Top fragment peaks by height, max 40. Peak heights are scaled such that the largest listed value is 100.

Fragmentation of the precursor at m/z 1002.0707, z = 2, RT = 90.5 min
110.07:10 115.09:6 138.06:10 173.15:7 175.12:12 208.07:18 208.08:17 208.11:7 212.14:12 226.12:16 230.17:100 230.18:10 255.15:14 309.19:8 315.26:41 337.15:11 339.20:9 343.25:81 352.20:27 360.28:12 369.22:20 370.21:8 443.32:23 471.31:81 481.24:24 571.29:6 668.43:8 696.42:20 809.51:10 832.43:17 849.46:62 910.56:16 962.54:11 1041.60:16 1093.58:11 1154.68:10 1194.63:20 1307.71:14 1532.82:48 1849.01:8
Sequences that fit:
1. [TMT6plex]-LQPQITMIPPSAQPPR, 0.99
PTMs: a TMT 6/10/11-plex tag on the N-terminus
Molecular formula: C87[13C]4H152N23[15N]O24S
Calculated mass: 2002.1237 Da
Mass error: +1.6 ppm
Intensity explained: 83%
Bonds covered: 9 of 15
Neutral mass: 2002.127 Da
Assignments:
110.07 10 n/a
115.09 6 n/a
138.06 10 n/a
173.15 7 n/a
175.12 12 y1
208.07 18 n/a
208.08 17 n/a
208.11 7 n/a
212.14 12 n/a
226.12 16 int. QP
230.17 100 intact tag
230.18 10 n/a
255.15 14 y2-NH3
309.19 8 n/a
315.26 41 a1
337.15 11 n/a
339.20 9 int. PQI
343.25 81 b1
352.20 27 y3-NH3
360.28 12 n/a
369.22 20 y3
370.21 8 n/a
443.32 23 a2
471.31 81 b2
481.24 24 int. PPSAQ
571.29 6 int. PQITM
668.43 8 a4
696.42 20 b4
809.51 10 b5
832.43 17 y8-NH3
849.46 62 y8
910.56 16 b6
962.54 11 y9
1041.60 16 b7
1093.58 11 y10
1154.68 10 b8
1194.63 20 y11
1307.71 14 y12
1532.82 48 y14
1849.01 8 n/a

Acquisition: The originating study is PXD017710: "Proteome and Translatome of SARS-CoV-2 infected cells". Sample species: Homo sapiens. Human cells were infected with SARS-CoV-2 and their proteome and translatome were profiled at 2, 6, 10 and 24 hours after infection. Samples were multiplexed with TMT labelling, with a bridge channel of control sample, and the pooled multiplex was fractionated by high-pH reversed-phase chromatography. Conditions of this sample: run type: fraction series; material: cells; fraction: 7. Protein cleavage by trypsin. Measured on Q Exactive HF (HCD).